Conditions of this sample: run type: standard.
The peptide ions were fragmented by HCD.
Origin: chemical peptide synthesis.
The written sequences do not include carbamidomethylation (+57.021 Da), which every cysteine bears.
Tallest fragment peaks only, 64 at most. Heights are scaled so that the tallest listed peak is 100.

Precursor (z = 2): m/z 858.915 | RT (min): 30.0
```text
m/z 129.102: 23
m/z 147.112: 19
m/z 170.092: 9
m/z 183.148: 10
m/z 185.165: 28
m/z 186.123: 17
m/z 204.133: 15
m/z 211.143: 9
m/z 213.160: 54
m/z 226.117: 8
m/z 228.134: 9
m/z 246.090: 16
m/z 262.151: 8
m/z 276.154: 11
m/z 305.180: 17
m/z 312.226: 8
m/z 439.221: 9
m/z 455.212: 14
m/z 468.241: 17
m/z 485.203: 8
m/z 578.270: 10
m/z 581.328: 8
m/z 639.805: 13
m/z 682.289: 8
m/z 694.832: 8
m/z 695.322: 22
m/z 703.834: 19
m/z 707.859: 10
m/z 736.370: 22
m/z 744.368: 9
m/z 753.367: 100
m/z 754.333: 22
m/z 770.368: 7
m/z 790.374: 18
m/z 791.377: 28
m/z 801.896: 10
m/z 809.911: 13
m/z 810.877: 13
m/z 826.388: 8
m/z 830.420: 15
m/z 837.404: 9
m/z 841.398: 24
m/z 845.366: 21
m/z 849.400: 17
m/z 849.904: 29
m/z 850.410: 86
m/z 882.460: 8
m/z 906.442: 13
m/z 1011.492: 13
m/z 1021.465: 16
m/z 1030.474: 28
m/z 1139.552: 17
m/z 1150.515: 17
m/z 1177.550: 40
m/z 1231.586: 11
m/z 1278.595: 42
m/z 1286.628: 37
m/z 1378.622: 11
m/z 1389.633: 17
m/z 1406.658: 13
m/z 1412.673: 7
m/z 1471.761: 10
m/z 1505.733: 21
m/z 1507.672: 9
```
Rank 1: NMGKFQEEATIYTGK
Probability: 99%
Modifications: none; Molecular formula: C75H117N19O25S; Monoisotopic mass: 1715.8189 Da; Matched intensity: 33%; Bonds covered: 12 of 14; Precursor neutral mass: 1715.815 Da; Order not shown by the fragments: E8-T10
Peak annotations:
m/z 129.102: y1-H2O
m/z 147.112: y1
m/z 186.123: y2-H2O
m/z 204.133: y2
m/z 246.090: b2
m/z 305.180: y3
m/z 468.241: y4
m/z 578.270: b5
m/z 581.328: y5
m/z 707.859: y12^2
m/z 736.370: y13^2
m/z 801.896: y14^2
m/z 849.904: prec-H2O^2
m/z 850.410: prec-NH3^2
m/z 882.460: y8
m/z 1011.492: y9
m/z 1139.552: y10
m/z 1231.586: b11-H2O
m/z 1286.628: y11
m/z 1471.761: y13